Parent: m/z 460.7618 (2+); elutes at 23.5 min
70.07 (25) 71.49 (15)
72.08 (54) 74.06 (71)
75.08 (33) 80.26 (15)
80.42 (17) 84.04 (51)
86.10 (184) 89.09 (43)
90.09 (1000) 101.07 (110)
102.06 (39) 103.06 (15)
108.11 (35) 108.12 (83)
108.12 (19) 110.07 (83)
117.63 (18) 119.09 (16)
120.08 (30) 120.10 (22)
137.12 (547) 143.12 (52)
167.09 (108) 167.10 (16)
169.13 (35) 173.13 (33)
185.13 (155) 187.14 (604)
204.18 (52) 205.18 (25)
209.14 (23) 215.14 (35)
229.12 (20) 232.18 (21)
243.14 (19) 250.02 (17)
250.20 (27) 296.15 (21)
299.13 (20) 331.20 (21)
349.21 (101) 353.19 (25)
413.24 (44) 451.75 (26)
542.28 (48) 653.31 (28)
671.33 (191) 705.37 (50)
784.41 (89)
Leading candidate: K[+8.0142]LEEVER[+10.0083]
Confidence in the match: 0.99
Molecular formula: C26[13C]12H67N5[15N]6O14
Theoretical neutral mass: 919.5094 Da
Backbone bonds with an ion: 5 of 6
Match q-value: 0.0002
Neutral mass: 919.509 Da
Order taken from the database: V5-E6
Labelled peaks:
m/z 185.13: y1 +R[+10.0083]
m/z 413.24: y3 +VE
m/z 542.28: y4 +E
m/z 671.33: y5 +E
m/z 784.41: y6 +L
m/z 250.20: b2 +K[+8.0142]L
m/z 653.31: y5-H2O
m/z 451.75: precursor-H2O 2+
m/z 72.08: immonium V
m/z 84.04: immonium E-H2O
m/z 86.10: immonium L/I
m/z 102.06: immonium E

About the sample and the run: Source organism: Homo sapiens. The proteins were cleaved with trypsin. Measurements were performed with Q Exactive as the instrument.